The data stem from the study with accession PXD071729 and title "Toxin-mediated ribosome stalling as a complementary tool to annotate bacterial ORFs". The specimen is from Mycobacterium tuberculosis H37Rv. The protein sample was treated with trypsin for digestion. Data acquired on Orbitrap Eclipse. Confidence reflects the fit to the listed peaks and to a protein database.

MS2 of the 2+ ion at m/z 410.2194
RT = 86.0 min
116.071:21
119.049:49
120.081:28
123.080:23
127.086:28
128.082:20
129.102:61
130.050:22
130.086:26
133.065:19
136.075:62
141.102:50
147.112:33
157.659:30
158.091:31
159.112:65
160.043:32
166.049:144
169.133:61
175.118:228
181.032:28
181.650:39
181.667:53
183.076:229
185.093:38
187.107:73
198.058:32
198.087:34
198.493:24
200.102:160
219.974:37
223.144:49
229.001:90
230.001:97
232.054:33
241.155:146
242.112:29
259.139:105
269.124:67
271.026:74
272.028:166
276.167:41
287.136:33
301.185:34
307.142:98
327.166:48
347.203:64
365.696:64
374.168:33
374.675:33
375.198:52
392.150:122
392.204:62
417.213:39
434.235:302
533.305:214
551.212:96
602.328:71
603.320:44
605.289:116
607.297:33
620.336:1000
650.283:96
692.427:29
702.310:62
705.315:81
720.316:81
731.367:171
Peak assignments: {"y1+ +R": 175.12, "y2+ +T": 276.17, "y3+ +A": 347.20, "y4+ +S": 434.24, "y5+ +V": 533.31, "y6+ +S": 620.34, "b2+ +AQ": 200.10, "b3+ +S": 287.14, "y1-NH3+": 158.09, "y4-NH3+": 417.21, "y6-H2O+": 602.33, "y7-NH3+": 731.37, "y7-H2O++": 365.70, "b2-NH3+": 183.08, "b3-H2O+": 269.12, "a3+": 259.14, "internal-SV-CO": 159.11, "internal-SV": 187.11}
Possible sequences: {"AQSVSATR": "99%"}
Molecular formula: C32H58N12O13
Calculated mass: 818.4246 Da
Mass error: -0.5 ppm
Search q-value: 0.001
Protein: Large ribosomal subunit protein uL18 (rplR, P9WHD1)
Taxon: Mycobacterium tuberculosis
Order taken from the database: A1-Q2